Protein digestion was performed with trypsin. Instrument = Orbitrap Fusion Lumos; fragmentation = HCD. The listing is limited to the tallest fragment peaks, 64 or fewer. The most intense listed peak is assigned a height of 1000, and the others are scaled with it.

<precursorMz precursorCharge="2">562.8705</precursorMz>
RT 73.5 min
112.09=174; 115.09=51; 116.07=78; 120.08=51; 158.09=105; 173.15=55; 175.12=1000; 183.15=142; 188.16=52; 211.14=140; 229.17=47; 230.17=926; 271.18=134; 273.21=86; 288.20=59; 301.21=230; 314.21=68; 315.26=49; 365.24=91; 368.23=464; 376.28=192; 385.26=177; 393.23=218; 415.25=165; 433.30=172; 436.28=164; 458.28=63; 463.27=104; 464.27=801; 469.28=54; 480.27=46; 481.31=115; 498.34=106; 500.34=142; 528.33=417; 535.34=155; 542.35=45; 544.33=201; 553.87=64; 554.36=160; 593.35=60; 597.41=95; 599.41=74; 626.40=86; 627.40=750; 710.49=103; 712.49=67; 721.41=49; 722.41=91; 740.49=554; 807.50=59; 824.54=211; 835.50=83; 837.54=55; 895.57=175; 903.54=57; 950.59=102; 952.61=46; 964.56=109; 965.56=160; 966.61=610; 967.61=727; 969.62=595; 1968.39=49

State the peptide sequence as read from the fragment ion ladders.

For the precursor at m/z 562.8705 in charge state 2+, the neutral mass is 1123.726 Da.

Reading the y ions from the C-terminus, with water plus a proton (19.018) as the start:
y1 175.12: +156.10 = R
y2 288.20: +113.08 = L/I
y3 385.26: +97.06 = P
y4 498.34: +113.08 = L/I
y5 597.41: +99.07 = V
y6 710.49: +113.08 = L/I
y7 824.54: +114.05 = N
Last y -> MH+ (whole peptide): 300.19 = A with the terminal +229.16

b ladder, read from the N-terminal end, beginning with a proton (1.007):
b1 301.21: +300.20 = A with the terminal +229.16
b2 415.25: +114.04 = N
b3 528.33: +113.08 = L/I
b4 627.40: +99.07 = V
b5 740.49: +113.09 = L/I
b6 837.54: +97.05 = P
From the last b ion to the whole peptide (MH+, less water): 269.18 = maybe L/I + R; order not shown

With a calculated mass of 1123.728 Da, (tmt)-ANLVLPIR is the matched peptide. The mass differences alone cannot distinguish L from I.

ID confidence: firm
Labelled peaks: 112.09 Imm-R-17, 158.09 y1-17, 175.12 y1, 183.15 internal LP-28, 211.14 internal LP, 230.17 intact tag, 271.18 y2-17, 273.21 a1, 288.20 y2, 301.21 b1, 368.23 y3-17, 385.26 y3, 415.25 b2, 481.31 y4-17, 498.34 y4, 500.34 a3, 528.33 b3, 553.87 prec-18(2+), 554.36 prec-17(2+), 597.41 y5, 599.41 a4, 627.40 b4, 710.49 y6, 712.49 a5, 740.49 b5, 807.50 y7-17, 824.54 y7, 837.54 b6